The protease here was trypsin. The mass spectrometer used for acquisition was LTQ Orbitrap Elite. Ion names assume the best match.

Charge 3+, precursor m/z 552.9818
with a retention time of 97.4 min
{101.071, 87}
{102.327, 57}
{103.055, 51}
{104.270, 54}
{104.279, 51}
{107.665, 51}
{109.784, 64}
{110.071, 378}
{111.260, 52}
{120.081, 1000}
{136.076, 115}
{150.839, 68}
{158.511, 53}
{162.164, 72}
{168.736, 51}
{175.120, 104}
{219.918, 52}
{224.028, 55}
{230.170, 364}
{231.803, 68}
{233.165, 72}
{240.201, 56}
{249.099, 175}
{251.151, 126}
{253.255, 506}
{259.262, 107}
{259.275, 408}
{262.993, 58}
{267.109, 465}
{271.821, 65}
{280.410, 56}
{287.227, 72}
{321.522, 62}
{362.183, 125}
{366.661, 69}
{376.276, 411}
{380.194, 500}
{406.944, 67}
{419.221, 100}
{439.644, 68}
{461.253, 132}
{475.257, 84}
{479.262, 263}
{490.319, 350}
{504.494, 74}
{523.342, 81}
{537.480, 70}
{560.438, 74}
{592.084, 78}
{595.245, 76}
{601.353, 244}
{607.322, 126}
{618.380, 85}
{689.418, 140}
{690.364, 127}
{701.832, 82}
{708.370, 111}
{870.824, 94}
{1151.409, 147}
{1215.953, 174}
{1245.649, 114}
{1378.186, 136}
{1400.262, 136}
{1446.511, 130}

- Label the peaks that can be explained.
  376.276 is y_1, 490.319 is y_2, 618.380 is y_3, 689.418 is y_4, 267.109 is b_2, 380.194 is b_3, 479.262 is b_4, 607.322 is b_5, 708.370 is b_6, 601.353 is y_3-NH3, 249.099 is b_2-H2O, 362.183 is b_3-H2O, 461.253 is b_4-H2O, 690.364 is b_6-H2O, 251.151 is internal HL, 101.071 is imm. Q, 110.071 is imm. H, 120.081 is imm. F, 230.170 is tag ion

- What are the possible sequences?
  1. EHLVQTLFAQNK[TMT6plex] 0.99

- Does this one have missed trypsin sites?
  No missed sites.

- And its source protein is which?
  Myosin heavy chain 6/7 (MGAL_10B051510, A0A8B6GIC2), residues 620 to 631 (other genes whose proteins hold it: 1).

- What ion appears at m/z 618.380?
  It is y_3 at m/z 618.380: the last 3 residues (QNK), charge 1+.

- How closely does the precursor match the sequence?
  Error +2.3 ppm vs. calculated m/z 552.9805.